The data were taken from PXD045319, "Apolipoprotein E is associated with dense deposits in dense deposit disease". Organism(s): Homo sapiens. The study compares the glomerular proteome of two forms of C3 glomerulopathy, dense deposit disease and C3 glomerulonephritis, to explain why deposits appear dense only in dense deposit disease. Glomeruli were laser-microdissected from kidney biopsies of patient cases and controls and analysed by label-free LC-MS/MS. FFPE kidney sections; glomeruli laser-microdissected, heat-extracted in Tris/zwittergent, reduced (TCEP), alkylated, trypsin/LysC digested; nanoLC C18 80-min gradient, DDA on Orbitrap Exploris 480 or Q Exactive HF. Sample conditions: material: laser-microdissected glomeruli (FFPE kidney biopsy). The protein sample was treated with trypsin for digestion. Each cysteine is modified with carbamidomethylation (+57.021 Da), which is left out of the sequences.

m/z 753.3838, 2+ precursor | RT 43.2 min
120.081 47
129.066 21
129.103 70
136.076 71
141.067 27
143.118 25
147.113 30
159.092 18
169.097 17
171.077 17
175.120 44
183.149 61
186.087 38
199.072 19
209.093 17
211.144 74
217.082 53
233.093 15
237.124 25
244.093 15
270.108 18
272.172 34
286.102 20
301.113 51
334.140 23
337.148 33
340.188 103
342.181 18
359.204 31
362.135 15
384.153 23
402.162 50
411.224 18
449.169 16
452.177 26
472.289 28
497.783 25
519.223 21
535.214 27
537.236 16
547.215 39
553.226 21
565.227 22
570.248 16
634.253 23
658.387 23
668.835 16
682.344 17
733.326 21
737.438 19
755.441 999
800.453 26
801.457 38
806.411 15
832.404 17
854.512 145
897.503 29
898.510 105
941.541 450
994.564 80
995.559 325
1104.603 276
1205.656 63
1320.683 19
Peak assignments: y1 +R = 175.120 | y2 +P = 272.172 | y3 +S = 359.204 | y4 +L = 472.289 | y6 +SV = 658.387 | y7 +P = 755.441 | y8 +V = 854.512 | y9 +S = 941.541 | y10 +Y = 1104.603 | y11 +T = 1205.656 | y12 +D = 1320.683 | b3 +GGA = 186.087 | b4 +D = 301.113 | b5 +T = 402.162 | b6 +Y = 565.227 | y3-NH3 = 342.181 | y7-H2O = 737.438 | b5-H2O = 384.153 | b6-H2O = 547.215 | b7-H2O = 634.253 | b8-H2O = 733.326 | internal GA = 129.066 | internal DT-H2O = 199.072 | internal DT = 217.082 | internal GAD = 244.093 | imm. Y = 136.076
Call: GGADTYSVPSVLSPR (prob. 99%)
Modifications: none; Calculated monoisotopic mass: 1504.7522 Da; Precursor mass error: +0.6 ppm; Matched intensity: 63%; Backbone bonds with an ion: 11 of 14; From protein: Nidogen-1 (NID1, P14543); Species: Homo sapiens